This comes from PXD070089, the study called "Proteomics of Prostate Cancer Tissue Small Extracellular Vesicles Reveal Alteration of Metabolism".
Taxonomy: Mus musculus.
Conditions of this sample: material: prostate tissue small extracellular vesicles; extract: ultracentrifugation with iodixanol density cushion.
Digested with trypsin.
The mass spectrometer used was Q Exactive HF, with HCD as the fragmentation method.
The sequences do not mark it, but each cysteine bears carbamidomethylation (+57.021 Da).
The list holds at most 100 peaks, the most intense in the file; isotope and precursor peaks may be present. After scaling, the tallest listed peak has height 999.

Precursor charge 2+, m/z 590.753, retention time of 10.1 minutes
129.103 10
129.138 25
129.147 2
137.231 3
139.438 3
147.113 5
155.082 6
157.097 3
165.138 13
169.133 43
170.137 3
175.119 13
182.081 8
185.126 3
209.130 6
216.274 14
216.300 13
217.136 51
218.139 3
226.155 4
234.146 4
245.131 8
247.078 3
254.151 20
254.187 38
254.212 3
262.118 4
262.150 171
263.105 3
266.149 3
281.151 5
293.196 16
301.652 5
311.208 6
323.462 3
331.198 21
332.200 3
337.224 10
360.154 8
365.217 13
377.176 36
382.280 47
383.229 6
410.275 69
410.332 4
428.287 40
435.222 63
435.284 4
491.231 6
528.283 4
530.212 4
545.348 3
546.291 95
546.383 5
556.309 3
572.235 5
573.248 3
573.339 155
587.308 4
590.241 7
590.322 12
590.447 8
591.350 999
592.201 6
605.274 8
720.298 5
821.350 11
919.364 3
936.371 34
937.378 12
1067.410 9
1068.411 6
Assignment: IMDTDNCPSK
Confidence: strong, 90%
Modified residues: only the fixed ones; Monoisotopic mass: 1179.4900 Da; Matched intensity: 9%; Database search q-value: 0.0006; Taxon: Mus musculus; Precursor neutral mass: 1179.491 Da
Annotated peaks: a2+ at 217.14, y8+ at 936.37, y3+ at 331.20, y8+ iso1 at 937.38, y7+ at 821.35, y1-H2O+ at 129.10, y9+ at 1067.41, y5+ at 605.27, b3+ at 360.15, b2+ at 245.13, y9+ iso1 at 1068.41, y4+ at 491.23, y1+ at 147.11, y6+ at 720.30, y2+ at 234.15, y3+ iso1 at 332.20, a2+ iso1 at 218.14